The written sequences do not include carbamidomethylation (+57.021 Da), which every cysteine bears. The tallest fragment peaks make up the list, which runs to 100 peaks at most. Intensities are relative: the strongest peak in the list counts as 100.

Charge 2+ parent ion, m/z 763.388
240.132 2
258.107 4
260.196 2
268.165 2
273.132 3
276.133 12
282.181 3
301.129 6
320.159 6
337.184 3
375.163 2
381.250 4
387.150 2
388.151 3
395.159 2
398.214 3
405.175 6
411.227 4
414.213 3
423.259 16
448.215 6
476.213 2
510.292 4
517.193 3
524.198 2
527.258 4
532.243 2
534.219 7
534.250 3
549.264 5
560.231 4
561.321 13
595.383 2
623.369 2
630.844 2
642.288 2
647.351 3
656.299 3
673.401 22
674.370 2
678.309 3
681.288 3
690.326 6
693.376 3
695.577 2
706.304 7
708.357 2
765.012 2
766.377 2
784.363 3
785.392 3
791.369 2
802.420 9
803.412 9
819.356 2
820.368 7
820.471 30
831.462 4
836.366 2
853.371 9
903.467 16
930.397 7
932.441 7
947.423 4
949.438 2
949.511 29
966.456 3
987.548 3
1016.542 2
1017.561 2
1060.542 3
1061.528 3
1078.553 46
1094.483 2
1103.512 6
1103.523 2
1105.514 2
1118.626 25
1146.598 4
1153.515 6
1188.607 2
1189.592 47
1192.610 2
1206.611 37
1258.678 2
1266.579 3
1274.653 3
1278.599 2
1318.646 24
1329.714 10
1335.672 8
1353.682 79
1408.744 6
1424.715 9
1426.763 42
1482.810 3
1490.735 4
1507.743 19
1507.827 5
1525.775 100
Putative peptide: TAFQEEFIHYLK
Match confidence: 99%
Modified residues: none | Calculated mass: 1524.7613 Da | Cleavages seen: 11 of 11 | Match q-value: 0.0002 | Protein's organism: Mus musculus
Peak labels:
* 1353.682 = y10
* 1189.592 = y9-NH3
* 1078.553 = y8
* 1206.611 = y9
* 820.471 = y6
* 949.511 = y7
* 673.401 = y5
* 423.259 = y3
* 276.133 = internal-FQ
* 1424.715 = y11
* 853.371 = b7
* 1335.672 = y10-H2O
* 534.219 = internal-FQEE
* 706.304 = b6
* 1103.512 = b9
* 690.326 = b11++
* 301.129 = internal-HY
* 448.215 = b4
* 405.175 = internal-FQE
* 320.159 = b3
* 258.107 = internal-QE
* 560.231 = b5-NH3
* 527.258 = internal-EFIH
* 414.213 = internal-IHY
* 1266.579 = b10
* 1060.542 = y8-H2O
* 398.214 = internal-FIH
* 678.309 = a6
* 966.456 = b8
* 1061.528 = y8-NH3
* 273.132 = internal-HY-CO
* 387.150 = internal-QEE
* 260.196 = y2
* 1188.607 = y9-H2O
* 476.213 = internal-AFQE

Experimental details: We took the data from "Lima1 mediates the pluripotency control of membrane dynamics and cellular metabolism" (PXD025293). The sample originates from Mus musculus. Digested with trypsin. Acquisition was done on timsTOF Pro. Fragment peaks have been charge-reduced to 1+ wherever their charge could be determined.